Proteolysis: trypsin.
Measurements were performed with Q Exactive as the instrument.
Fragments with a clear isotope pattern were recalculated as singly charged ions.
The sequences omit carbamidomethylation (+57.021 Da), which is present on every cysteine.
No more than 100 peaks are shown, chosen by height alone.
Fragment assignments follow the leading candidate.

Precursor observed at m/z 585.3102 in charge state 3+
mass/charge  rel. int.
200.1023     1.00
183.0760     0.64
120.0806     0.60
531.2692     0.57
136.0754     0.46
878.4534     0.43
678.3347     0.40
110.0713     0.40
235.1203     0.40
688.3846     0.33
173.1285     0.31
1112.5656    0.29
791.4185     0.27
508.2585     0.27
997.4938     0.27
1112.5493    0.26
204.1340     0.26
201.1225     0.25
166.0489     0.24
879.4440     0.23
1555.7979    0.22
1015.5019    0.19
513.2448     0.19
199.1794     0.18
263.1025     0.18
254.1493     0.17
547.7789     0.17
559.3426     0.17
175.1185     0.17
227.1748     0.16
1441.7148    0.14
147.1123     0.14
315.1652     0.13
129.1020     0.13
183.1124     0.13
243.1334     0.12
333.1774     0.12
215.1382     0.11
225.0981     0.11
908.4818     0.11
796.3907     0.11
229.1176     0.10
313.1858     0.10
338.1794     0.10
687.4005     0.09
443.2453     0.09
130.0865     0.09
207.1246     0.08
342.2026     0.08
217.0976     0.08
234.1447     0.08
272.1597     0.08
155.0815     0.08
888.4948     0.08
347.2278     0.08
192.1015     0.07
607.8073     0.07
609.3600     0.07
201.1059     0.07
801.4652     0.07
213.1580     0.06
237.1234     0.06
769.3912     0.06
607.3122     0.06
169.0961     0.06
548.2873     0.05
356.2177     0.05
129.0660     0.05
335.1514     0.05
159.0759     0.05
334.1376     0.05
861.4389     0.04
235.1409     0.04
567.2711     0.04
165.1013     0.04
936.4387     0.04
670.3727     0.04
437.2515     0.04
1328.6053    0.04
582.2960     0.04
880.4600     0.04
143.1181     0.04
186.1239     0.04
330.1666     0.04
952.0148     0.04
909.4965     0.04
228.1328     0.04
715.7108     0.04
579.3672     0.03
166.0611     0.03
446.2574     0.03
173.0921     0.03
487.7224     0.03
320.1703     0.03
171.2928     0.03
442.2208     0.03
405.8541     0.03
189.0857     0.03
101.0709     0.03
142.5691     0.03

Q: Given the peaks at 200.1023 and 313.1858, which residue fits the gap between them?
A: Gap of 113.0835 observed, consistent with residue mass 113.0841 for leucine or isoleucine (L/I).

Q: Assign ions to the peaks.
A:
200.1023,b2
183.0760,b2-17
120.0806,imm F
531.2692,y4
878.4534,y7
678.3347,y5
110.0713,imm H
235.1203,internal-PH
173.1285,internal-SL-28
1112.5656,y9
791.4185,y6
508.2585,y8^2
997.4938,y8-18
201.1225,internal-SL
1015.5019,y8
199.1794,internal-LL-28
547.7789,y9-18^2
175.1185,y1
227.1748,internal-LL
1441.7148,y12
183.1124,internal-SL-18
225.0981,internal-HS
229.1176,internal-LD
313.1858,b3
338.1794,internal-HSL
443.2453,internal-LLDT
207.1246,internal-PH-28
342.2026,internal-LLD
201.1059,b2 isotope
769.3912,y13-17^2
607.3122,y10^2
335.1514,y2
330.1666,internal-LDT
320.1703,internal-HSL-18
101.0709,imm Q

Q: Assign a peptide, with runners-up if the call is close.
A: AQLLDTPHSLFPVCR
Chance of being right: 90%

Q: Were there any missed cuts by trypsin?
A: It has none.

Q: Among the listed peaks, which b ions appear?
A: b2 and b3.